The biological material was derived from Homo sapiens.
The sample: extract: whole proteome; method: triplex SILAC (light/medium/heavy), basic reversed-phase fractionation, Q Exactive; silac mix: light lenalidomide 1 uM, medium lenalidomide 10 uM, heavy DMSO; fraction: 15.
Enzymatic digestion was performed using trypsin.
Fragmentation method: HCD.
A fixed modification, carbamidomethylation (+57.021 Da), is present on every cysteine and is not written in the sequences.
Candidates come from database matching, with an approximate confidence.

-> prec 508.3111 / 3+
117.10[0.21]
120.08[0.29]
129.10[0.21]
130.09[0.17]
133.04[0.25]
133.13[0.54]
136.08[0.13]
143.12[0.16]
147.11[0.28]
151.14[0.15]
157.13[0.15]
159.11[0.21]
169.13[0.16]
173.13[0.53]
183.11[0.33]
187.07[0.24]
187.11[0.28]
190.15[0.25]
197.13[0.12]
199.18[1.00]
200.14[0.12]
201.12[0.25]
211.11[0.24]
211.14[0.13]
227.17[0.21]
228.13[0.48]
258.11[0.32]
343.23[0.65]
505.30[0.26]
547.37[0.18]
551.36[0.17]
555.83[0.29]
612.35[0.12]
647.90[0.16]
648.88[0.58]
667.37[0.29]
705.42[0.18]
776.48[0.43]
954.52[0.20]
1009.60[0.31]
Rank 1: IISVTPVKNIDPVK
Assignment confidence: 0.90
Calculated monoisotopic mass: 1521.9130 Da; Bond coverage: 6 of 13; From protein: Sister chromatid cohesion protein PDS5 homolog A (PDS5A, Q29RF7); Protein's organism: Homo sapiens; Precursor neutral mass: 1521.911 Da
Peak annotations:
  147.11 y1 +K
  343.23 y3 +PV
  1009.60 y9
  505.30 y9(2+)
  555.83 y10(2+) +T
  648.88 y12(2+) +SV
  705.42 y13(2+) +I
  227.17 b2 +II
  129.10 y1-18
  130.09 y1-17
  667.37 y6-18
  199.18 a2